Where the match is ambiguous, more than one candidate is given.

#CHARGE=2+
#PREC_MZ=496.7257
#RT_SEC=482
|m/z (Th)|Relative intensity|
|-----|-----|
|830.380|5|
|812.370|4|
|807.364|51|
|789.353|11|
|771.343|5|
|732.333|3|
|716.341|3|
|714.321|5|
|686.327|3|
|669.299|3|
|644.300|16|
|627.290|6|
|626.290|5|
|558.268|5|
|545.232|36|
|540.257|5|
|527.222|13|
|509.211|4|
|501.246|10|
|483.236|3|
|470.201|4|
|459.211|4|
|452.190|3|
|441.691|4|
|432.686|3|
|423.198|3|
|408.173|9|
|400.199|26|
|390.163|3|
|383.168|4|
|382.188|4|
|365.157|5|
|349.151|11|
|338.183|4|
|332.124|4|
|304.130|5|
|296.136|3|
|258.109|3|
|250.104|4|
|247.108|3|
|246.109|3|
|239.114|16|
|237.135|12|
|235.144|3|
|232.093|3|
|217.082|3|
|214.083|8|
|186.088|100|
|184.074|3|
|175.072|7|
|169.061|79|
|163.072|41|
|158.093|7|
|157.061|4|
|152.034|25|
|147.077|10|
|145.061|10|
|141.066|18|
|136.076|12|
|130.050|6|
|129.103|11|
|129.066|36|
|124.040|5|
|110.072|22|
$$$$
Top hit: GQYVHTGSSG, firm, 99%
PTMs: none | Chemical formula: C41H61N13O16 | Calculated mass: 991.4359 Da | Precursor error: +0.9 ppm | Matched intensity: 74% | From protein: Fructose-bisphosphate aldolase B (Aldob, Q91Y97) | Residues: 341-350 | Protein's organism: Mus musculus | Order not fixed by the main ion series: G1-Q2
Matched peaks:
- 110.07: imm. H
- 136.08: imm. Y
- 145.06: y2-H2O
- 147.08: internal-SS-CO
- 157.06: internal-SS-H2O
- 158.09: a2
- 163.07: y2
- 169.06: b2-NH3
- 175.07: internal-SS
- 186.09: b2
- 232.09: y3-H2O
- 237.14: internal-VH
- 239.11: internal-HT
- 246.11: internal-TGS
- 250.10: y3
- 296.14: internal-HTG
- 332.12: b3-NH3
- 338.18: internal-VHT
- 349.15: b3
- 383.17: internal-HTGS
- 390.16: y5-H2O
- 400.20: internal-YVH
- 408.17: y5
- 459.21: b9^2+
- 501.25: internal-YVHT
- 527.22: y6-H2O
- 545.23: y6
- 626.29: y7-H2O
- 644.30: y7
- 669.30: b6-NH3
- 686.33: b6
- 789.35: y8-H2O
- 807.36: y8
- 812.37: b8-H2O
- 830.38: b8

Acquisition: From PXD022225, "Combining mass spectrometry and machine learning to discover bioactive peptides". Sample: Mus musculus. No digest: the peptides were measured without adding a protease. Which fragmentation method? HCD.